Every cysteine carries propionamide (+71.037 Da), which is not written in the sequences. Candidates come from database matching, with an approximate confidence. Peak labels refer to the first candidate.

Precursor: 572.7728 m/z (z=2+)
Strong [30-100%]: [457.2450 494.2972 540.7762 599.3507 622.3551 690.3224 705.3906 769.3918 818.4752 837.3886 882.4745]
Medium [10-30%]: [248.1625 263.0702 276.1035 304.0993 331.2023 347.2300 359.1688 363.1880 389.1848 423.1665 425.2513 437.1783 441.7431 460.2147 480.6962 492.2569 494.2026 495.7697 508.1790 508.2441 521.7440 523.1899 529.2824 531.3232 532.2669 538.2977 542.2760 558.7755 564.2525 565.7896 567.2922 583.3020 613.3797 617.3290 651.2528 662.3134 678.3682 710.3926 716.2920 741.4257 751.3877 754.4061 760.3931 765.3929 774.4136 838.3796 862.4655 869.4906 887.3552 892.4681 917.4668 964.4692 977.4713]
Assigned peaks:
ion	m/z
y2 +TK	248.1625
y3 +V	347.2300
y4 +F	494.2972
y5 +Q	622.3551
y6 +M(ox)	769.3918
y7 +L	882.4745
y7²⁺	441.7431
b2 +DM(ox)	263.0702
b4 +LM(ox)	523.1899
b5 +Q	651.2528
y6-CH4SO	705.3906
y6-H2O	751.3877
y7-CH4SO	818.4752
p-CH4SO²⁺	540.7762
p-NH3²⁺	564.2525
internal-LM(ox)Q	389.1848
Possible identities: {"DM(ox)LM(ox)QFVTK": 0.99}
Chemical formula: C49H81N11O16S2
Matched intensity: 41%
Bond coverage: 6 of 8
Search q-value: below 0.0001
Source protein: Dynamin-1 (DNM1, Q05193)
Position in protein: 158-166
Species: Homo sapiens
Measured neutral mass: 1143.531 Da

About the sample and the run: Biological source: Homo sapiens. Experimental condition: material: cerebral cortex; clinical group: chronic traumatic encephalopathy; extract: sarkosyl-insoluble fraction. Proteins were subjected to digestion with trypsin. Measurements were performed with timsTOF Pro as the instrument.